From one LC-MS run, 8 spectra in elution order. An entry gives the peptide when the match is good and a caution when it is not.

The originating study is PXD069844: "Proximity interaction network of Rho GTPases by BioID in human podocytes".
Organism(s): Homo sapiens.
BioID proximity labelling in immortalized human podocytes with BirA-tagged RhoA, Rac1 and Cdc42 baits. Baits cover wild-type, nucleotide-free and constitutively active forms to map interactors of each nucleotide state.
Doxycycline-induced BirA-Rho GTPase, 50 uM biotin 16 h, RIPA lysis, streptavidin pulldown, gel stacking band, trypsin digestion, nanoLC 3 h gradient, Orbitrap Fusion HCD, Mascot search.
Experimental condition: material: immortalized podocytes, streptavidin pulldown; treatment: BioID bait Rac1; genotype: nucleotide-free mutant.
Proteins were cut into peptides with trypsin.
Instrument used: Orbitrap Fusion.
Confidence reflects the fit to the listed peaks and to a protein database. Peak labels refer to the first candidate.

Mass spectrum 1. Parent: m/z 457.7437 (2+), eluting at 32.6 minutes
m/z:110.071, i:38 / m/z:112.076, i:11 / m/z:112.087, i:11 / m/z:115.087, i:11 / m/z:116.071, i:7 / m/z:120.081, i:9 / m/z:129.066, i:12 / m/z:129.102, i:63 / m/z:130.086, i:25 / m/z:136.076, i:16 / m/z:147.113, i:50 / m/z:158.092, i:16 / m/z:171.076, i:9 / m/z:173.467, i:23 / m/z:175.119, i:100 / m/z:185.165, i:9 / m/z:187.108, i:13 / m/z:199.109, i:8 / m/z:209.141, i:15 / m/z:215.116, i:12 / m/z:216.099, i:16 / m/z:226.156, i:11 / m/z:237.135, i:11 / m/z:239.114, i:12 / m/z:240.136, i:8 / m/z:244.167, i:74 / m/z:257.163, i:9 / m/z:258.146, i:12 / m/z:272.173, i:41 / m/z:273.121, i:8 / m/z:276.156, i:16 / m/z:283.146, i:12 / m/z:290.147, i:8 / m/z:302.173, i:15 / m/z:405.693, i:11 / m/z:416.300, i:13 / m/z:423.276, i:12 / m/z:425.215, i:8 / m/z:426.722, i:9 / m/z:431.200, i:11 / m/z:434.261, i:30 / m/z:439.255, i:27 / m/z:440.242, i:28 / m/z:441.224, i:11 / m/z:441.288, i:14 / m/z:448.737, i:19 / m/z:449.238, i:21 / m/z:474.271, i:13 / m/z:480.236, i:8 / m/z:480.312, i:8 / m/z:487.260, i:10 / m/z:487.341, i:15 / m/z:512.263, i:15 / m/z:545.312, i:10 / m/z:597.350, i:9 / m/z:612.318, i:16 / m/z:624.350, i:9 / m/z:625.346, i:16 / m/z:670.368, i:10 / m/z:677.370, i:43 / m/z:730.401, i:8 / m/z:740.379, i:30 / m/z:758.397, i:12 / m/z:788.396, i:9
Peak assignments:
175.119 → y1 +R
290.147 → y2 +D
474.271 → y4 +AL
545.312 → y5 +A
730.401 → y7 +GQ
441.224 → b4
512.263 → b5 +A
625.346 → b6 +L
740.379 → b7 +D
158.092 → y1-NH3
273.121 → y2-NH3
597.350 → a6
448.737 → p-H2O^2
449.238 → p-NH3^2
112.087 → Imm-R-NH3
Possible sequences:
1. [Formyl]-RGQAALDR 55%

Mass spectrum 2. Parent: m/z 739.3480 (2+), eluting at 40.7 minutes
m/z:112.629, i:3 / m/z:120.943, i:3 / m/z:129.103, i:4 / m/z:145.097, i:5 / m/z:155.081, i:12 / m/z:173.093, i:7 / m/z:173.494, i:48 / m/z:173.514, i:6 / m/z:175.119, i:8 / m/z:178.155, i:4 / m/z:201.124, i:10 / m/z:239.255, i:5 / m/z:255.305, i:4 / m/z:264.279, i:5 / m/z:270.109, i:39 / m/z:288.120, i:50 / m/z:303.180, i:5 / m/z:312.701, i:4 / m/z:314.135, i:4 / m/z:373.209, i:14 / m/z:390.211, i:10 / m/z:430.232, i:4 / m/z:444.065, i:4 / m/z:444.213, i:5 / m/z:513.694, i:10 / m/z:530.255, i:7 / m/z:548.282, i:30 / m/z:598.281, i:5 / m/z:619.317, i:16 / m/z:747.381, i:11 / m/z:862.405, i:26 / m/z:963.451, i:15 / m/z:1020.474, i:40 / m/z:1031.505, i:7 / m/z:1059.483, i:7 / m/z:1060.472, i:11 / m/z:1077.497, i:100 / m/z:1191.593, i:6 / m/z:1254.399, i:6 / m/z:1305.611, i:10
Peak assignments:
175.119 → y1 +R
303.180 → y2 +Q
390.211 → y3 +S
548.282 → y5 +GT
619.317 → y6 +A
747.381 → y7 +Q
862.405 → y8 +S[Formyl]
963.451 → y9 +T
1020.474 → y10 +G
1077.497 → y11 +G
1305.611 → y13 +DL
173.093 → b2 +AT
288.120 → b3 +D
1059.483 → y11-H2O
1060.472 → y11-NH3
155.081 → b2-H2O
270.109 → b3-H2O
598.281 → b7-H2O
145.097 → a2
Possible sequences:
1. ATDLGGTS[Formyl]QAGTSQR 90%
Mods: formylation on S8; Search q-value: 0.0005

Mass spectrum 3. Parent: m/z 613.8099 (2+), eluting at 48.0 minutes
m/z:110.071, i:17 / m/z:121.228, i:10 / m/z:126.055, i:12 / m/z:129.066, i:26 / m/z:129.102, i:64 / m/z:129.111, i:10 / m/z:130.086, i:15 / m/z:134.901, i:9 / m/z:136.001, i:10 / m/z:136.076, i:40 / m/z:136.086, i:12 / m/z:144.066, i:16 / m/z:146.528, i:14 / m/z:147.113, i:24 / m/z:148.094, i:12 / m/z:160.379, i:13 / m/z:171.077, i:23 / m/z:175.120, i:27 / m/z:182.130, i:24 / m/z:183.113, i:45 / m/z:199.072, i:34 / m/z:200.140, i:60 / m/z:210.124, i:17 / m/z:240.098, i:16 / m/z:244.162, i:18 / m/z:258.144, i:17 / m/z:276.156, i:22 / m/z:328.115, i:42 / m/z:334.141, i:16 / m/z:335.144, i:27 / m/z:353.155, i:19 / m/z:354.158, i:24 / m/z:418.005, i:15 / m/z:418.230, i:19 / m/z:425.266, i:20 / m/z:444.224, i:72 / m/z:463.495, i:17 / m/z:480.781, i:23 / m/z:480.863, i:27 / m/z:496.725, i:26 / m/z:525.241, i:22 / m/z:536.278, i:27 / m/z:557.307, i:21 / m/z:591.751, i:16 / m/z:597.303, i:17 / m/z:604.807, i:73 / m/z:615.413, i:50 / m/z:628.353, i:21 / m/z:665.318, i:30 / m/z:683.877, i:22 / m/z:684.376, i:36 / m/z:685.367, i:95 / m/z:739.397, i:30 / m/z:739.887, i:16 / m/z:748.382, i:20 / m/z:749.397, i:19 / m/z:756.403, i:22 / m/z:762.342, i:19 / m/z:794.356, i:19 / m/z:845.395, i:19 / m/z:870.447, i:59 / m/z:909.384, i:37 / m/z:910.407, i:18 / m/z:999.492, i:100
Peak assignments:
175.120 → y1 +R
444.224 → y4 +GPS[Formyl]
557.307 → y5 +I
685.367 → y7 +GA
756.403 → y8 +A
870.447 → y9 +N
999.492 → y10 +E
210.124 → b2-H2O
200.140 → a2
604.807 → p-H2O^2
Possible sequences:
1. QVENAGAIGPS[Formyl]R 85%
Mods: formylation on S11; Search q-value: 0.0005

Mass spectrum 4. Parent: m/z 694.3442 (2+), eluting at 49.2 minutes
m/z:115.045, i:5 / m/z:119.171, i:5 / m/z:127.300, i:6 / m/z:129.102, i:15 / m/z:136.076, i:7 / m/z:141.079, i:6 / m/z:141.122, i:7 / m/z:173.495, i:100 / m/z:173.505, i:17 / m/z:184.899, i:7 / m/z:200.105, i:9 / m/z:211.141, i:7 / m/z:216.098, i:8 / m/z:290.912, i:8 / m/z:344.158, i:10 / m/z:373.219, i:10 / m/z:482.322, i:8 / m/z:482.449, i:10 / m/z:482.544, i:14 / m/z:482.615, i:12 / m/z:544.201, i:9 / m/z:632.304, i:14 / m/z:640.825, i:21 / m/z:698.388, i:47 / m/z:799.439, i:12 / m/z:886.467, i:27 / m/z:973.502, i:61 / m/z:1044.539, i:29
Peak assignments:
373.219 → y3 +PTR
698.388 → y6 +PLS[Formyl]
799.439 → y7 +T
886.467 → y8 +S
973.502 → y9 +S
1044.539 → y10 +A
216.098 → b3 +SGA
344.158 → b4 +Q
200.105 → internal-AQ
Possible sequences:
1. SGAQASSTPLS[Formyl]PTR 80%

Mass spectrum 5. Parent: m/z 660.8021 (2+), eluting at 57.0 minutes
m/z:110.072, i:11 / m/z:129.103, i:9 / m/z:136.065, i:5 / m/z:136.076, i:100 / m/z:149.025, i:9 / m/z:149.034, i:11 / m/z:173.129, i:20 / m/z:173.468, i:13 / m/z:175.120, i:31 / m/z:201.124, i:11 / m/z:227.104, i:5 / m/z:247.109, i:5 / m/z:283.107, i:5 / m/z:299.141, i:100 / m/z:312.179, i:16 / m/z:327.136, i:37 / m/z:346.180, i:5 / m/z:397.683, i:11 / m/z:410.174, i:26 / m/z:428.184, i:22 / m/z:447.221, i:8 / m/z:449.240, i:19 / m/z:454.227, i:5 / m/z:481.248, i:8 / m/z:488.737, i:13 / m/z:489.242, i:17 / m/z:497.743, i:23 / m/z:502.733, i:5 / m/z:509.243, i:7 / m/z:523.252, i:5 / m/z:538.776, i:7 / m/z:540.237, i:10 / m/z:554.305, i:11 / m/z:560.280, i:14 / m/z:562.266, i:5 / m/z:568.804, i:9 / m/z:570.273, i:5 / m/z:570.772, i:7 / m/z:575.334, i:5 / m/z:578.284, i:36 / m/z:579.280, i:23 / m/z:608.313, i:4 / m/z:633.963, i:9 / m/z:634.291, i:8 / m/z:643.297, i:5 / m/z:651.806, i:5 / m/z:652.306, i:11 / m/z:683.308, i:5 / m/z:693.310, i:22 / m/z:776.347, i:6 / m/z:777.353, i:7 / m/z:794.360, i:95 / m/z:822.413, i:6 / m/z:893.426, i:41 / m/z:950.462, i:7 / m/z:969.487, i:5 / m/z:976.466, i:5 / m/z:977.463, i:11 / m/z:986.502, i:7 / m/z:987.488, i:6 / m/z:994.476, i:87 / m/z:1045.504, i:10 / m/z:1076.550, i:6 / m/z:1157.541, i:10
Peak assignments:
175.120 → y1 +R
312.179 → y2 +H
449.240 → y3 +H
578.284 → y4 +E
693.310 → y5 +D
794.360 → y6 +T
397.683 → y6^2
893.426 → y7 +V
447.221 → y7^2
994.476 → y8 +T
497.743 → y8^2
1157.541 → y9 +Y
579.280 → y9^2
327.136 → b2 +YY
428.184 → b3 +T
776.347 → y6-H2O
976.466 → y8-H2O
488.737 → y8-H2O^2
570.273 → y9-H2O^2
410.174 → b3-H2O
509.243 → b4-H2O
299.141 → a2
651.806 → p-H2O^2
173.129 → internal-TV-CO
201.124 → internal-TV
110.072 → Imm-H
136.076 → Imm-Y
570.772 → y9-H2O^2+i
Possible sequences:
1. YYTVTDEHHR 99%
Mods: none; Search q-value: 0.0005; Peptide ends: one end was not made by the enzyme

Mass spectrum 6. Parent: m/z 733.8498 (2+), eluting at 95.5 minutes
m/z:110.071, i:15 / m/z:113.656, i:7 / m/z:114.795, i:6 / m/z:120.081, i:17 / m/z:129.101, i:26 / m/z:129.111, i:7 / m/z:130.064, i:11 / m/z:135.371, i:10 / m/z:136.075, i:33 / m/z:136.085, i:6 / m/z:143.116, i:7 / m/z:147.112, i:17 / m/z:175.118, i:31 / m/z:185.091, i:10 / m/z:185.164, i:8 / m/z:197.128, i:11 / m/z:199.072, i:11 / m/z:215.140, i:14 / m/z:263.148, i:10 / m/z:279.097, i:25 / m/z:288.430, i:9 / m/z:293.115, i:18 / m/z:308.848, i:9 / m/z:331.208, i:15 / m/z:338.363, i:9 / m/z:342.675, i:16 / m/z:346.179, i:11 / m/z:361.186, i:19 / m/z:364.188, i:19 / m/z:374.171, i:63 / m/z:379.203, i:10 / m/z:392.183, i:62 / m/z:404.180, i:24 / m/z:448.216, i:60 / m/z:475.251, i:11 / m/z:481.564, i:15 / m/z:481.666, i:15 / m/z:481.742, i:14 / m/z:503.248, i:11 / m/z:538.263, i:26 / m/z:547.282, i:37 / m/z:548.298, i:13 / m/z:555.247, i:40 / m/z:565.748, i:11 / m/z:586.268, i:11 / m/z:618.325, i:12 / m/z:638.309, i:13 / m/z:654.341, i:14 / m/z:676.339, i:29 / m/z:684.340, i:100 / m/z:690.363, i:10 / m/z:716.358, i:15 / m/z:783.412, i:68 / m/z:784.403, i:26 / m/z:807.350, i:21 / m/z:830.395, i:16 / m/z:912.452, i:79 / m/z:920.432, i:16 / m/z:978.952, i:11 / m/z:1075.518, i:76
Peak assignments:
175.118 → y1 +R
361.186 → y3 +GE
448.216 → y4 +S
547.282 → y5 +V
684.340 → y6 +H
342.675 → y6^2
783.412 → y7 +V
912.452 → y8 +E
1075.518 → y9 +Y
538.263 → y9^2
279.097 → b2 +[Formyl]-YS
392.183 → b3 +L
555.247 → b4 +Y
374.171 → b3-H2O
364.188 → a3
293.115 → internal-YE
110.071 → Imm-H
136.075 → Imm-Y
Possible sequences:
1. [Formyl]-YSLYEVHVSGER 90%
Mods: formylation on the N-terminus; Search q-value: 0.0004

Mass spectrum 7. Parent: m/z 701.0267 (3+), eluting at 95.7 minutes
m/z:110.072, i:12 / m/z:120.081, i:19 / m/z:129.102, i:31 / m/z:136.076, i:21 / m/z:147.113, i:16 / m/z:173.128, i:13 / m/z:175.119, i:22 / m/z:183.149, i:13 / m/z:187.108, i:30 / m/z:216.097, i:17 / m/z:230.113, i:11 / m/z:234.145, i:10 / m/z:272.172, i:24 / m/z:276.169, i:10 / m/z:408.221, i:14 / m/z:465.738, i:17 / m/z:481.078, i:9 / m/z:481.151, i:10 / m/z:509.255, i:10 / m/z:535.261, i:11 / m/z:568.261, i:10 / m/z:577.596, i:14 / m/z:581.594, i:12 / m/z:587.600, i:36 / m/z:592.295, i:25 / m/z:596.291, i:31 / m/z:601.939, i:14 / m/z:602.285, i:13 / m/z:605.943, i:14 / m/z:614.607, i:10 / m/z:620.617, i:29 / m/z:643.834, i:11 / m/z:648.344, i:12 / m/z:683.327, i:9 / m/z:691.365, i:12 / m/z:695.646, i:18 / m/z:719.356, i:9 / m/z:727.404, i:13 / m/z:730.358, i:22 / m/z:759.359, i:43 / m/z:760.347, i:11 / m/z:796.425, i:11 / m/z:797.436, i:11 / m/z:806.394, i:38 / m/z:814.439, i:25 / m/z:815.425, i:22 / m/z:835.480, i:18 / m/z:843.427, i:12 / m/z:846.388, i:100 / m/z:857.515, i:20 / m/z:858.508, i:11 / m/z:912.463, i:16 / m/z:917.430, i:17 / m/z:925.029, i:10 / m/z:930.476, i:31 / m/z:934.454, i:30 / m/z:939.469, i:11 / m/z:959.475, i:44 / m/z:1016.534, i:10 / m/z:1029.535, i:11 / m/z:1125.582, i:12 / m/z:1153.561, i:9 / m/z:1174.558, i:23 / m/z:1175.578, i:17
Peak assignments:
147.113 → y1 +K
234.145 → y2 +S
509.255 → y5 +TSS
596.291 → y6 +S
759.359 → y7 +Y
846.388 → y8 +S
959.475 → y9 +L
1174.558 → y11 +SQ
727.404 → b6
814.439 → b7 +S
934.454 → b17^2
129.102 → y1-H2O
535.261 → y10-H2O^2
796.425 → b7-H2O
1125.582 → b10-NH3
136.076 → Imm-Y
Possible sequences:
1. LK[Carboxymethyl]EALNSLSQLSYSTSSSK 65%

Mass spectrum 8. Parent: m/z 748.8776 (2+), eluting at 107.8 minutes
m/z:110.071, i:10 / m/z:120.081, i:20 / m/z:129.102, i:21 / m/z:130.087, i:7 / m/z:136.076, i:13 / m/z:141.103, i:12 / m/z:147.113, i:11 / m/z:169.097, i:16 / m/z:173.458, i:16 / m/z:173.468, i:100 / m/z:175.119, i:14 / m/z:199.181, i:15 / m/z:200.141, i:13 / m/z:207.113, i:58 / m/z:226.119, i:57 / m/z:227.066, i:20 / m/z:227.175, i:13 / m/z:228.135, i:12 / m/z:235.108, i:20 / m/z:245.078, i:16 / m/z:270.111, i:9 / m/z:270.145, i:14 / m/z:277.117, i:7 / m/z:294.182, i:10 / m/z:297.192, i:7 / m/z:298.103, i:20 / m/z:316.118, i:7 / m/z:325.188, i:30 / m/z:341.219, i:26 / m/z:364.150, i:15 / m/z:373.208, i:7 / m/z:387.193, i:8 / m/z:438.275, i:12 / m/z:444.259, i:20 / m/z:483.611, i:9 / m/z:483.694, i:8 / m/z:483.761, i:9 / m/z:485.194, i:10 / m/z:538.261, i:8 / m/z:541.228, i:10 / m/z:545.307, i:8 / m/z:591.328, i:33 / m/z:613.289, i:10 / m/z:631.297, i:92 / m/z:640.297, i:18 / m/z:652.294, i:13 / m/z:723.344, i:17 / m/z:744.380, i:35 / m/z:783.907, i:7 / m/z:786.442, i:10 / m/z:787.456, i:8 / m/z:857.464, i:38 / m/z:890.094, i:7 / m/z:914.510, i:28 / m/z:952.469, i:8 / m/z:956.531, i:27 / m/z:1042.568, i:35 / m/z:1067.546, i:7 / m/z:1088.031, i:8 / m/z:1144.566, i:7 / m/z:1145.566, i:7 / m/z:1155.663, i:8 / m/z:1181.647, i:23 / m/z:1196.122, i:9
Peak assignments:
147.113 → y1 +K
631.297 → y5
744.380 → y6 +L
857.464 → y7 +L
956.531 → y8 +V
1181.647 → y10 +PQ
591.328 → y10^2
245.078 → b2 +[Formyl]-ES
316.118 → b3 +A
541.228 → b5 +PQ
640.297 → b6 +V
129.102 → y1-H2O
130.087 → y1-NH3
387.193 → y3-H2O
613.289 → y5-H2O
227.066 → b2-H2O
298.103 → b3-H2O
325.188 → internal-PQV
341.219 → internal-QVL
438.275 → internal-PQVL
Possible sequences:
1. [Formyl]-ESAPQVLLPEEEK 55%
2. ES[Formyl]APQVLLPEEEK 30%